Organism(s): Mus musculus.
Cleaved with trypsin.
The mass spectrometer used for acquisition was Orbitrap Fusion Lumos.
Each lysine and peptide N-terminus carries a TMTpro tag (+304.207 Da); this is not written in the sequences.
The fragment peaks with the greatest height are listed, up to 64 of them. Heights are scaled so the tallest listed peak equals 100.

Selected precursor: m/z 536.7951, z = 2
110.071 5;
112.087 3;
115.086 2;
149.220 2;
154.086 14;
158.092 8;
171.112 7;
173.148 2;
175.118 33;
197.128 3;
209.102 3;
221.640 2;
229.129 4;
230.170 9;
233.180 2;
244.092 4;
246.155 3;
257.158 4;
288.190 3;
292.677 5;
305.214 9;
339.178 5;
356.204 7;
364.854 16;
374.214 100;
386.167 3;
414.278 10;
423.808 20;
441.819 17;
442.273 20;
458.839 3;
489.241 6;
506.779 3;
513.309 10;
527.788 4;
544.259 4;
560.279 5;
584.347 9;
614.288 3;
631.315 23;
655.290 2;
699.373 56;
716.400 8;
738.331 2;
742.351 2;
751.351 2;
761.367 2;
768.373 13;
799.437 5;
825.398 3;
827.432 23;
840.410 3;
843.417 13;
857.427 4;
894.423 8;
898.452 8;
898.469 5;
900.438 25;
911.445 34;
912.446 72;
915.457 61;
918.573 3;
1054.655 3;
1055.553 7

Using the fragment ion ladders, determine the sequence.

Precursor m/z 536.7951 at 2+ works out to 1071.576 Da neutral mass.

y-ion ladder, read starting at the C-terminus, from H2O plus a proton (19.018):
y1 175.118: +156.100 = R
y2 246.155: +71.037 = A
y3 374.214: +128.059 = Q
y4 489.241: +115.027 = D
y5 560.279: +71.038 = A
y6 631.315: +71.036 = A
Whole peptide (MH+) minus the last y ion: 441.27 = H with the terminal +304.21

The b series goes from the N-terminus, and its starting value is a proton (1.007):
b1 442.273: +441.266 = H with the terminal +304.21
b2 513.309: +71.036 = A
b3 584.347: +71.038 = A
b4 699.373: +115.026 = D
b5 827.432: +128.059 = Q
b6 898.469: +71.037 = A
The gap from the last b ion to the whole peptide (MH+, less water) is 156.10, which corresponds to R

Matched to HAADQAR, 1071.575 Da calc.

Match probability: 99%
Peak labels: y1 = 175.12; y2 = 246.16; y3 = 374.21; y4 = 489.24; y5 = 560.28; y6 = 631.32; b1 = 442.27; b2 = 513.31; b3 = 584.35; b4 = 699.37; b5 = 827.43; b6 = 898.47; y1-NH3 = 158.09; y2-NH3 = 229.13; y3-H2O = 356.20; y6-NH3 = 614.29; a1 = 414.28; a5 = 799.44; parent-H2O++ = 527.79; internal-DQ = 244.09; internal-AADQ = 386.17; imm(H) = 110.07; imm(R-NH3) = 112.09; cleaved tag = 305.21